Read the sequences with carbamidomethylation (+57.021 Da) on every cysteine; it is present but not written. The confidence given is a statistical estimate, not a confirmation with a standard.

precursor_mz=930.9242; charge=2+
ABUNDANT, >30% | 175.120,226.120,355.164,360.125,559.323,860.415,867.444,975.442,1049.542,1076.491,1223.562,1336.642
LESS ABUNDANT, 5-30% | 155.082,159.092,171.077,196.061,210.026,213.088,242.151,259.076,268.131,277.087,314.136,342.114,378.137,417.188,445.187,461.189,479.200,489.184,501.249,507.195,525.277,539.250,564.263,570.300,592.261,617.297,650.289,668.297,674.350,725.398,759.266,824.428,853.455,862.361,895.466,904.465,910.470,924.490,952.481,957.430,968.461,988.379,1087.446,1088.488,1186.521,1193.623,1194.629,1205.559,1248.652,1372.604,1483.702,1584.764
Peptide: EM[Oxidation]TFIFTDGEDEALAR (0.99)
Modifications: oxidation on M2
Elemental formula: C80H121N19O30S
Calculated mass: 1859.8247 Da
Error: +4.9 ppm
Intensity explained: 43%
Cleavages seen: 10 of 15
Protein: Beta-1,3-N-acetylglucosaminyltransferase lunatic fringe (LFNG, Q8NES3)
Precursor neutral mass: 1859.834 Da
Residues whose order the peaks leave open: E1-M2, G9-E10, E12-A15
Matched peaks: 175.120 is y1+ | 213.088 is b2-CH4SO+ | 259.076 is b2-H2O+ | 277.087 is b2+ | 314.136 is b3-CH4SO+ | 360.125 is b3-H2O+ | 378.137 is b3+ | 507.195 is b4-H2O+ | 559.323 is y5+ | 674.350 is y6+ | 860.415 is y8+ | 957.430 is y9-H2O+ | 975.442 is y9+ | 1076.491 is y10+ | 1205.559 is y11-H2O+ | 1223.562 is y11+ | 1336.642 is y12+ | 1483.702 is y13+ | 1584.764 is y14+

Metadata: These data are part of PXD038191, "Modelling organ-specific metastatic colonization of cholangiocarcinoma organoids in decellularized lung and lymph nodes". Organism(s): Homo sapiens. Experimental condition: material: decellularized lung tissue. Proteolysis was carried out with trypsin. The measurements used Orbitrap Fusion Lumos as the mass spectrometer and HCD for fragmentation.